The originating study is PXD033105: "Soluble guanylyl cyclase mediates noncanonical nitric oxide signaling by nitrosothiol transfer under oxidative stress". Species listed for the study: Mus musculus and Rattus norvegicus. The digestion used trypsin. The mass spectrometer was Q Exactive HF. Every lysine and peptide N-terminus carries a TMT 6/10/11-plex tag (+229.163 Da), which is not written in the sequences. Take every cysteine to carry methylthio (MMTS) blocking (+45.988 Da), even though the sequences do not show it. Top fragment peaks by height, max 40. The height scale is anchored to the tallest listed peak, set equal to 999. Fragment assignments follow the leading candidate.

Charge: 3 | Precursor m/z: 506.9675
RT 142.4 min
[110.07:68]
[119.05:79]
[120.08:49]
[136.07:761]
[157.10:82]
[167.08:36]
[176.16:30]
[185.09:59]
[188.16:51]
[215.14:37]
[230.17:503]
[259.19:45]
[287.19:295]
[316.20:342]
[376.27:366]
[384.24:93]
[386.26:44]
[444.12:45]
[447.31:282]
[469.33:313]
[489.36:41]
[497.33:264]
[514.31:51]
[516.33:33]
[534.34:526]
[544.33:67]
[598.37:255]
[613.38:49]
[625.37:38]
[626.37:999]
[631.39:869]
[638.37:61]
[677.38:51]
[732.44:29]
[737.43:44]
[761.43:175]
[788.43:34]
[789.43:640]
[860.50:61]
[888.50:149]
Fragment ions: 376.27 y1 +K | 447.31 y2 +A | 534.34 y3 +S | 631.39 y4 +P | 316.20 y4 2+ | 287.19 b1 +G | 384.24 b2 +P | 497.33 b3 +L | 626.37 b4 +E | 789.43 b5 +Y | 888.50 b6 +V | 516.33 y3-H2O | 613.38 y4-H2O | 259.19 a1 | 469.33 a3 | 598.37 a4 | 761.43 a5 | 860.50 a6 | 157.10 internal PS-CO | 167.08 internal PS-H2O | 185.09 internal PS | 136.07 imm(Y) | 230.17 intact tag
Ranked matches:
1. GPLEYVPSAK - high
PTMs: only the fixed ones | Precursor mass error: -3.5 ppm | Matched intensity: 90% | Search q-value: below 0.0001 | Neutral mass: 1517.881 Da | Order not fixed by the main ion series: none